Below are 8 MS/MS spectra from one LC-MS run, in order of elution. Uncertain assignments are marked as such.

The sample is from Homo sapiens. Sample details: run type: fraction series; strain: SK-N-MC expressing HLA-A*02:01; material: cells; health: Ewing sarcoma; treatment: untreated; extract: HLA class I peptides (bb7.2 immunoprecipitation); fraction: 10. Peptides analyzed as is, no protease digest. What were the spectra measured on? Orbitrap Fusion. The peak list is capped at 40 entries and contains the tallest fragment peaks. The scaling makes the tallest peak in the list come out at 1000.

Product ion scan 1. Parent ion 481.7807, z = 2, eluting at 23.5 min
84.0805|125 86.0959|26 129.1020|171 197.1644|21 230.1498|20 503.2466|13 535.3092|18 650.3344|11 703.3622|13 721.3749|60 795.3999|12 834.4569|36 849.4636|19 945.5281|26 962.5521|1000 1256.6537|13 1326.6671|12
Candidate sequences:
* KIADTKSSI, fairly high
Annotated peaks: 84.0805 (imm. K-NH3); 86.0959 (imm. L/I); 535.3092 (y5); 650.3344 (y6); 703.3622 (y7-H2O); 721.3749 (y7); 834.4569 (y8); 962.5521 (parent)

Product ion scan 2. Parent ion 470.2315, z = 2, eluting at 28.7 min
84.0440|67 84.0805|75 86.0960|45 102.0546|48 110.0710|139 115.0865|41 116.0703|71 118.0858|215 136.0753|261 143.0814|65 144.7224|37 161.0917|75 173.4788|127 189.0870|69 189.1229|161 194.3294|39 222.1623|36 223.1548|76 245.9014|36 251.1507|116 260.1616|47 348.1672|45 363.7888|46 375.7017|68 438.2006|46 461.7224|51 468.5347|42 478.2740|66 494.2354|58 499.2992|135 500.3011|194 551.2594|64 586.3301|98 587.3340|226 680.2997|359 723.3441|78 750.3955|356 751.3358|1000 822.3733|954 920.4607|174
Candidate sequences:
* HLDQGEAAV, high
Annotated peaks: 84.0440 (imm. E-H2O); 86.0960 (imm. L/I); 102.0546 (imm. E); 110.0710 (imm. H); 115.0865 (internal AA-CO); 118.0858 (y1); 143.0814 (internal AA); 189.1229 (y2); 223.1548 (a2); 251.1507 (b2); 260.1616 (y3); 348.1672 (b3-H2O); 461.7224 (parent-NH3 2+); 494.2354 (b4); 551.2594 (b5); 680.2997 (b6); 723.3441 (a7); 751.3358 (b7); 822.3733 (b8)

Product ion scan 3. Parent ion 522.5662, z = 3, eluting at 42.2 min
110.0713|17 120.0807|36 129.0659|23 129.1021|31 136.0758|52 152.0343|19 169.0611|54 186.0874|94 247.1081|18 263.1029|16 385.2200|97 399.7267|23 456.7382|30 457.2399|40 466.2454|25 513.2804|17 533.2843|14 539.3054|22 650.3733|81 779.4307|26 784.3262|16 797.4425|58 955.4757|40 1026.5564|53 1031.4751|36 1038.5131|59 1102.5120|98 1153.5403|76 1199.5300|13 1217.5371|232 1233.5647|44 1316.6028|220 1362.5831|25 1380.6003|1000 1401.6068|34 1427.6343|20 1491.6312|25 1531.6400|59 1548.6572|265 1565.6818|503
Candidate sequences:
* GQYDAYRDQFRM(ox), fairly high
Annotated peaks: 120.0807 (imm. F); 136.0758 (imm. Y); 169.0611 (b2-NH3); 186.0874 (b2); 533.2843 (y4-CH4SO); 1031.4751 (y7); 1038.5131 (y8-CH4SO); 1102.5120 (y8); 1153.5403 (y9-CH4SO); 1199.5300 (y9-H2O); 1217.5371 (y9); 1316.6028 (y10-CH4SO); 1362.5831 (y10-H2O); 1380.6003 (y10); 1491.6312 (y11-NH3); 1565.6818 (parent)

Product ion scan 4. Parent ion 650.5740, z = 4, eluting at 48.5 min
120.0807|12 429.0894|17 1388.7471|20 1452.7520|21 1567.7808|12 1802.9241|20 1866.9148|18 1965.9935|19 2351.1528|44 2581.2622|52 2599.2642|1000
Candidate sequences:
* FTQEQVADIDGQYAM(ox)TRAQRVR, low
Annotated peaks: 120.0807 (imm. F); 1388.7471 (y12-CH4SO); 1452.7520 (y12); 1567.7808 (y13); 1802.9241 (y16-CH4SO); 1866.9148 (y16); 1965.9935 (y17); 2351.1528 (y20); 2599.2642 (parent)

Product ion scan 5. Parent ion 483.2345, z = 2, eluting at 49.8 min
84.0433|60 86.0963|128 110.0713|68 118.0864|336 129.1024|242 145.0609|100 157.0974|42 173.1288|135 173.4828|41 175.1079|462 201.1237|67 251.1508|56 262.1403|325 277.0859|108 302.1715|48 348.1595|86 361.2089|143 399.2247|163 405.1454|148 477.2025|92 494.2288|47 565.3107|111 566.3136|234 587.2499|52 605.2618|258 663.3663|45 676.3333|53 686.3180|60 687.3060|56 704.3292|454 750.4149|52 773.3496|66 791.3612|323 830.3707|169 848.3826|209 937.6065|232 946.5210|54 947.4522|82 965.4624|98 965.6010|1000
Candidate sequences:
* SLM(ox)EQVSGV, high
Annotated peaks: 84.0433 (imm. E-H2O); 86.0963 (imm. L/I); 118.0864 (y1); 145.0609 (internal SG); 157.0974 (y2-H2O); 173.1288 (a2); 175.1079 (y2); 201.1237 (b2); 262.1403 (y3); 277.0859 (internal M(ox)E); 348.1595 (b3); 361.2089 (y4); 405.1454 (internal M(ox)EQ); 477.2025 (b4); 587.2499 (b5-H2O); 605.2618 (b5); 676.3333 (a6); 686.3180 (b6-H2O); 687.3060 (b6-NH3); 704.3292 (b6); 773.3496 (b7-H2O); 791.3612 (b7); 830.3707 (b8-H2O); 848.3826 (b8); 965.4624 (parent)

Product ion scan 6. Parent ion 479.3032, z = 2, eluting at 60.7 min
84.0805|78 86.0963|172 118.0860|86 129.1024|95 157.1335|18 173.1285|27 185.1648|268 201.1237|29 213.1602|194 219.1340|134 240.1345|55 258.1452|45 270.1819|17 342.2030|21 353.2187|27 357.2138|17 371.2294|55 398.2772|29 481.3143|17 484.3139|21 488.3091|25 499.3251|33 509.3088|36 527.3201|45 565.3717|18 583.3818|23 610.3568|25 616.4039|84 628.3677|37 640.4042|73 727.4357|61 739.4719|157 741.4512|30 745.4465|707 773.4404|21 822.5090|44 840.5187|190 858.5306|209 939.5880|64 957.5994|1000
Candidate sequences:
* VLEKLGVTV, high
Annotated peaks: 84.0805 (imm. K-NH3); 86.0963 (imm. L/I); 118.0860 (y1); 185.1648 (a2); 201.1237 (y2-H2O); 213.1602 (b2); 219.1340 (y2); 240.1345 (internal EK-H2O); 258.1452 (internal EK); 270.1819 (internal LGV); 342.2030 (b3); 353.2187 (internal LEK-H2O); 357.2138 (y4-H2O); 371.2294 (internal LEK); 398.2772 (internal KLGV); 484.3139 (internal LEKL); 488.3091 (y5); 565.3717 (b5-H2O); 583.3818 (b5); 616.4039 (y6); 640.4042 (b6); 727.4357 (y7-H2O); 739.4719 (b7); 745.4465 (y7); 822.5090 (b8-H2O); 840.5187 (b8); 858.5306 (y8); 957.5994 (parent)

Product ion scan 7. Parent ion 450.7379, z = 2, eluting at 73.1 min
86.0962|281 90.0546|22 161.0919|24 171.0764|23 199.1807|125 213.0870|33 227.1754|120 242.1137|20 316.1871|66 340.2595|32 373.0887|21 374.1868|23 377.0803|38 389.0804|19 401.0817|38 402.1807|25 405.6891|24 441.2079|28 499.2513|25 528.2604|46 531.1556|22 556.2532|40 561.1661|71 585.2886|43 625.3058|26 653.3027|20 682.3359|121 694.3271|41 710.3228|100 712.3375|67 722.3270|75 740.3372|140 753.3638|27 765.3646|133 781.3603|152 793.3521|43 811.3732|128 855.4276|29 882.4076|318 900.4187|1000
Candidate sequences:
* STAPDIPSL, low
Annotated peaks: 86.0962 (imm. L/I); 161.0919 (a2); 171.0764 (b2-H2O); 242.1137 (b3-H2O); 316.1871 (y3); 585.2886 (b6); 682.3359 (b7)

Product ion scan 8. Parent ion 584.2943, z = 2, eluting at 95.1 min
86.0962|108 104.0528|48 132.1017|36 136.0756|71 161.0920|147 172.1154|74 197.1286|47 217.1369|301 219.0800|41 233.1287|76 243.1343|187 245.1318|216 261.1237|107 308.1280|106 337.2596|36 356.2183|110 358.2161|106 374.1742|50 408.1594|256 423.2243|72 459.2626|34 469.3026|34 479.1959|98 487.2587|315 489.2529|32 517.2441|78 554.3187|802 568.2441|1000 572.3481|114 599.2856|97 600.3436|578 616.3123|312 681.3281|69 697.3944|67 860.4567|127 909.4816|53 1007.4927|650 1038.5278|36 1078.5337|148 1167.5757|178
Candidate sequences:
* MLLEIPYM(ox)AA, high
Annotated peaks: 86.0962 (imm. L/I); 104.0528 (imm. M); 136.0756 (imm. Y); 161.0920 (y2); 217.1369 (a2); 219.0800 (internal M(ox)A); 233.1287 (internal PY-CO); 243.1343 (internal LE); 245.1318 (b2); 261.1237 (internal PY); 308.1280 (y3); 356.2183 (internal LLE); 358.2161 (b3); 408.1594 (internal PYM(ox)); 459.2626 (a4); 469.3026 (internal LLEI); 479.1959 (internal PYM(ox)A); 487.2587 (b4); 568.2441 (y5); 572.3481 (a5); 600.3436 (b5); 681.3281 (y6); 697.3944 (b6); 860.4567 (b7); 1007.4927 (b8); 1078.5337 (b9); 1167.5757 (parent)